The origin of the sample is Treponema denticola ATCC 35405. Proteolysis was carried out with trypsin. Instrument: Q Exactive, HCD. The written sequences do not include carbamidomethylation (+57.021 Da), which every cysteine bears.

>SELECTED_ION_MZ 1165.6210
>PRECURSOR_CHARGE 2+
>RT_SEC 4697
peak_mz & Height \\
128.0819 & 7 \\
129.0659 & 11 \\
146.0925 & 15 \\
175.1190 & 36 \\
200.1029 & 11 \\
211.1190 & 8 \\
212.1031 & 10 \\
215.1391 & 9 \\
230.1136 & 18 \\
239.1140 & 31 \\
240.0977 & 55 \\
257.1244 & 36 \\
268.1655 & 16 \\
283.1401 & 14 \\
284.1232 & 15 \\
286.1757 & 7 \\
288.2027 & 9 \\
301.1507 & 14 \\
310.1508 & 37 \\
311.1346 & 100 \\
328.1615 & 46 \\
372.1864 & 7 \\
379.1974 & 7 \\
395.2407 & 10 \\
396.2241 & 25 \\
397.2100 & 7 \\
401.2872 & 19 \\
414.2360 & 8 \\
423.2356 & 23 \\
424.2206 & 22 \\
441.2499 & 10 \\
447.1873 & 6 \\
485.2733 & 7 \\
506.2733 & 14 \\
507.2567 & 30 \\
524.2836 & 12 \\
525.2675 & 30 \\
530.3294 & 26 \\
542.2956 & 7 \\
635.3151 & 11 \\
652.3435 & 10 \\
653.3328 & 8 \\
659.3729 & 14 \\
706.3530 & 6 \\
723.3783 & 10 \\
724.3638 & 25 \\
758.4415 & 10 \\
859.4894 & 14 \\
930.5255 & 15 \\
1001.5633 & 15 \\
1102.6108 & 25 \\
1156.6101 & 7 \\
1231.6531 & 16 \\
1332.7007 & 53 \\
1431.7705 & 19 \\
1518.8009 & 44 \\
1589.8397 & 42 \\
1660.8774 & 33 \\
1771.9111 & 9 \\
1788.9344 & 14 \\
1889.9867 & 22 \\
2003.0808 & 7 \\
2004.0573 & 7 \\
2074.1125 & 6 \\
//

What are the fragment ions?
y1 +R at 175.1190, y2 +I at 288.2027, y3 +I at 401.2872, y4 +E at 530.3294, y5 +E at 659.3729, y6 +V at 758.4415, y7 +T at 859.4894, y8 +A at 930.5255, y9 +A at 1001.5633, y10 +T at 1102.6108, y11 +E at 1231.6531, y12 +T at 1332.7007, y13 +V at 1431.7705, y14 +S at 1518.8009, y15 +A at 1589.8397, y16 +A at 1660.8774, y17 +Q at 1788.9344, y18 +T at 1889.9867, y19 +L at 2003.0808, y20 +A at 2074.1125, b2 +QQ at 257.1244, b3 +A at 328.1615, b4 +L at 441.2499, b5 +T at 542.2956, y17-NH3 at 1771.9111, b2-H2O at 239.1140, b2-NH3 at 240.0977, b3-H2O at 310.1508, b3-NH3 at 311.1346, b4-H2O at 423.2356, b4-NH3 at 424.2206, b5-H2O at 524.2836, b5-NH3 at 525.2675, b6-H2O at 652.3435, b7-H2O at 723.3783, b7-NH3 at 724.3638, precursor-H2O(2+) at 1156.6101, internal-QA at 200.1029, internal-TQ-H2O at 212.1031, internal-LT at 215.1391, internal-TQ at 230.1136, internal-ALT-H2O at 268.1655, internal-TQA-H2O at 283.1401, internal-ALT at 286.1757, internal-TQA at 301.1507, internal-TQAA at 372.1864, internal-QALT at 414.2360

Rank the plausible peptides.
1. QQALTQAASVTETAATVEEIIR - 0.99

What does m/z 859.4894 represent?
m/z 859.4894 = y7; the last 7 residues (TVEEIIR), charge 1+.

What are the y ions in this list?
y1, y2, y3, y4, y5, y6, y7, y8, y9, y10, y11, y12, y13, y14, y15, y16, y17, y18, y19 and y20.

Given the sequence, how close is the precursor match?
Calculated m/z 1165.6135 implies an error of +6.4 ppm.